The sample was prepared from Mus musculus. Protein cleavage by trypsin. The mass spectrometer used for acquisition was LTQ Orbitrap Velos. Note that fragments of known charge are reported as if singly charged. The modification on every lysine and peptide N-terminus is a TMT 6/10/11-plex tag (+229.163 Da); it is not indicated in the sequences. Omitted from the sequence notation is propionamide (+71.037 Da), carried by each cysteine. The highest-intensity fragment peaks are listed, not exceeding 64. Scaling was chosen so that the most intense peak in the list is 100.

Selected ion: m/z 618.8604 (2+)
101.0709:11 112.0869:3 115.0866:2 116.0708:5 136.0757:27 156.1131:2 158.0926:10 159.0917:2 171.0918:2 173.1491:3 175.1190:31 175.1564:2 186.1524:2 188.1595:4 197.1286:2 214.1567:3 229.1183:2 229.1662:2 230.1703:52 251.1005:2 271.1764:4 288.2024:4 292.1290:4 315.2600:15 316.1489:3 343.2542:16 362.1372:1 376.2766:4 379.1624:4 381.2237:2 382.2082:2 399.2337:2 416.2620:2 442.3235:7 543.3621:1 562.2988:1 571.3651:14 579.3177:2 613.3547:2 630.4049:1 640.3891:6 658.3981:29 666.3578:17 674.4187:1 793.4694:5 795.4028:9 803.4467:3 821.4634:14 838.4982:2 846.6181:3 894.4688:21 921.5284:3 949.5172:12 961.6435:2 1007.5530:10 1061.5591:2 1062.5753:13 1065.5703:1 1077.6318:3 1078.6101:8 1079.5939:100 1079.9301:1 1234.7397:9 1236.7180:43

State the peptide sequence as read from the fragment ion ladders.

Charge 2+ and m/z 618.8604 put the neutral mass of the precursor at 1235.706 Da.

Reading from the C-terminal end, the y series starts at water plus a proton (19.018):
y1 175.1190: +156.1012 = R
y2 288.2024: +113.0834 = L/I
y3 416.2620: +128.0596 = Q
y5 666.3578: +250.0958 = a gap that could be S + Y
y6 795.4028: +129.0450 = E
y7 894.4688: +99.0660 = V
Going from the last y ion to the whole peptide (MH+): 342.24 = L/I with the terminal +229.16

b series | from N-terminus | start H+ (1.007):
b1 343.2542: +342.2469 = L/I with the terminal +229.16
b2 442.3235: +99.0693 = V
b3 571.3651: +129.0416 = E
b4 658.3981: +87.0330 = S
b5 821.4634: +163.0653 = Y
b6 949.5172: +128.0538 = Q
Gap between the last b ion and the whole peptide (MH+, less water): 269.19 = a gap that could be L/I + R

Peptide match IVESYQIR; calc. mass 1235.708 Da. The masses do not tell L from I, so that choice is not read from the ladders.

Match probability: 0.99
Peak assignments:
  101.07 imm(Q)
  112.09 imm(R-NH3)
  136.08 imm(Y)
  158.09 y1-NH3
  175.12 y1
  229.12 internal VE
  230.17 cleaved tag
  251.10 internal SY
  271.18 y2-NH3
  288.20 y2
  292.13 internal YQ
  315.26 a1
  316.15 internal VES
  343.25 b1
  379.16 internal SYQ
  399.23 y3-NH3
  416.26 y3
  442.32 b2
  562.30 y4-NH3
  571.37 b3
  630.40 a4
  640.39 b4-H2O
  658.40 b4
  666.36 y5
  793.47 a5
  795.40 y6
  803.45 b5-H2O
  821.46 b5
  894.47 y7
  921.53 a6
  949.52 b6
  1236.72 precursor